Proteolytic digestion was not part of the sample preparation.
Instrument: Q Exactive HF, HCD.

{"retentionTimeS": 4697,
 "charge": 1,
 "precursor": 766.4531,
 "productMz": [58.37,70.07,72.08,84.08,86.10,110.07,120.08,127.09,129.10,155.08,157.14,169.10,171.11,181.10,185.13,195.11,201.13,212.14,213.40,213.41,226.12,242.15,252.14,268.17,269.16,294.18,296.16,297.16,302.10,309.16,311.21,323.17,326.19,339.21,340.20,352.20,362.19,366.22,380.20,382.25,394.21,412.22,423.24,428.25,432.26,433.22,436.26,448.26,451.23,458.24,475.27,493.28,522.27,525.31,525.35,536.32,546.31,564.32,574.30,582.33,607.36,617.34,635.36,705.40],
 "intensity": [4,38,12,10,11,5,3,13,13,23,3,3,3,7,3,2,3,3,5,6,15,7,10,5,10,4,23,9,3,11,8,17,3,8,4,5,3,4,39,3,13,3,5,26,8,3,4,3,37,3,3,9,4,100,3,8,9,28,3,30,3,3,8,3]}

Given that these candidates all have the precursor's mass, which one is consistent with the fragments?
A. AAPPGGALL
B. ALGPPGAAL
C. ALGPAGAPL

Select B (ALGPPGAAL). b and y ions matched: 4 for A, 10 for B and 7 for C.

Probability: 99%
Assignments: 428.25 = y5 | 525.31 = y6 | 582.33 = y7 | 185.13 = b2 | 242.15 = b3 | 339.21 = b4 | 436.26 = b5 | 493.28 = b6 | 564.32 = b7 | 635.36 = b8 | 475.27 = b6-H2O | 546.31 = b7-H2O | 617.34 = b8-H2O | 157.14 = a2 | 311.21 = a4 | 536.32 = a7 | 607.36 = a8 | 127.09 = int GP-CO | 155.08 = int GP | 171.11 = int LG | 195.11 = int PP | 226.12 = int PGA | 252.14 = int GPP | 268.17 = int LGP | 297.16 = int PGAA | 309.16 = int GPPG | 323.17 = int PPGA | 394.21 = int PPGAA | 70.07 = immonium P | 86.10 = immonium L/I